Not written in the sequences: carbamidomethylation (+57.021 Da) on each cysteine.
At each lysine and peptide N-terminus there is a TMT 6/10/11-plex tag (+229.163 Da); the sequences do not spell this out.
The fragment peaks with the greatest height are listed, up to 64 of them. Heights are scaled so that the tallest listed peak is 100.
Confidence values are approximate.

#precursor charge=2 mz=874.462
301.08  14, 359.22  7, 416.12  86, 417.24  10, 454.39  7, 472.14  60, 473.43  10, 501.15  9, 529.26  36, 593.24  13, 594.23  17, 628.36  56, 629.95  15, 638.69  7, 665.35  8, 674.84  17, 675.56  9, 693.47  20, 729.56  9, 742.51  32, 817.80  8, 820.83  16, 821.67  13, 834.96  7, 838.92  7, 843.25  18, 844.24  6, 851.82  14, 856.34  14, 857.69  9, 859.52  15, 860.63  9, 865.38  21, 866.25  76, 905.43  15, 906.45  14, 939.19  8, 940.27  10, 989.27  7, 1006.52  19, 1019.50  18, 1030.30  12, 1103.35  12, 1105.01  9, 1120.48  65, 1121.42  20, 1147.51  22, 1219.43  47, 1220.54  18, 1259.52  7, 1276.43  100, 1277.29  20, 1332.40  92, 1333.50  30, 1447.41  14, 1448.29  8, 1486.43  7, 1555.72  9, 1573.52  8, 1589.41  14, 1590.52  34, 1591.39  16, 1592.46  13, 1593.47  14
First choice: ADIVNYNQEPLSR [99%]
Modified residues: only the fixed ones | Calculated monoisotopic mass: 1746.9104 Da | Share of listed intensity explained: 71% | Cleavages seen: 10 of 12 | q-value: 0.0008
Marked peaks: 301.08 (b1); 416.12 (b2); 417.24 (b2 isotope); 454.39 (y4-18); 472.14 (y4); 501.15 (a3); 529.26 (b3); 628.36 (b4); 742.51 (b5); 843.25 (y7); 844.24 (y7 isotope); 865.38 (parent-18^2+); 866.25 (parent-17^2+); 905.43 (b6); 989.27 (y8-17); 1006.52 (y8); 1019.50 (b7); 1103.35 (y9-17); 1120.48 (y9); 1121.42 (y9 isotope); 1147.51 (b8); 1219.43 (y10); 1220.54 (y10 isotope); 1259.52 (b9-17); 1276.43 (b9); 1277.29 (b9 isotope); 1332.40 (y11); 1333.50 (y11 isotope); 1447.41 (y12); 1448.29 (y12 isotope); 1555.72 (b12-18); 1573.52 (b12)

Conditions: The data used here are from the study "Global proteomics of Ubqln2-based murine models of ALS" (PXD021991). The study's record names Homo sapiens and Mus musculus. Sample details: material: hippocampus; tmt channels: Ubqln2 knockout and wild type littermates mixed; method: TMT10-plex SPS-MS3, Orbitrap Fusion; fraction: 1. For digestion, trypsin was used. Spectra were acquired by CID fragmentation. Fragment m/z values are accurate only to about 0.5.